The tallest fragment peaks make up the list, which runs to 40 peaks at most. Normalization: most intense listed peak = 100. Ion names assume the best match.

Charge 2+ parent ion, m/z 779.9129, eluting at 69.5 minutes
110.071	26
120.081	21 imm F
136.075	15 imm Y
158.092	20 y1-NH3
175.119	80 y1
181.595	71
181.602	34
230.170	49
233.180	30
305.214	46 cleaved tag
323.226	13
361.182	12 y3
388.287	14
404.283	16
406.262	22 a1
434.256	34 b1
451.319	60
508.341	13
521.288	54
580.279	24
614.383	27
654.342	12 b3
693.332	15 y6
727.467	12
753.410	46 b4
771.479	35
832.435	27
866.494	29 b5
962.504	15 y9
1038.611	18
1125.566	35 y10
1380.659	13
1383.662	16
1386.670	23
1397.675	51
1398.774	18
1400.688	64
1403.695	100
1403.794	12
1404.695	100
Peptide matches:
- [+304.2071]-EYGVIFANGER - 99%
Precursor mass error: +0.0 ppm; Intensity explained: 30%; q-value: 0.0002; Protein: Cytochrome P450 2B10 (Cyp2b10, P12791); Organism: Mus musculus; Stretches of unproven order: F6-N8, G9-E10

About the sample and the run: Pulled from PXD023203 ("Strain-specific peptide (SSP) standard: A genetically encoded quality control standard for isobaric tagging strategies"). Sampled organism(s): Mus musculus. Mouse liver proteins digested with trypsin, peptides labelled with TMTpro 16-plex, pooled 1:1 across channels, C18 SPE; Orbitrap Eclipse LC-MS with hrMS2, SPS-MS3 or RTS-MS3 acquisition, with or without FAIMS. Recorded for this sample: material: liver; mixed channels: liver from 8 mouse strains (129S1/SvImJ, A/J, C57BL/6J, CAST/EiJ, NOD/ShiLtJ, NZO/HlLtJ, PWK/PhJ, WSB/EiJ). Protein cleavage by trypsin. Instrument: Orbitrap Eclipse (fragmentation by HCD).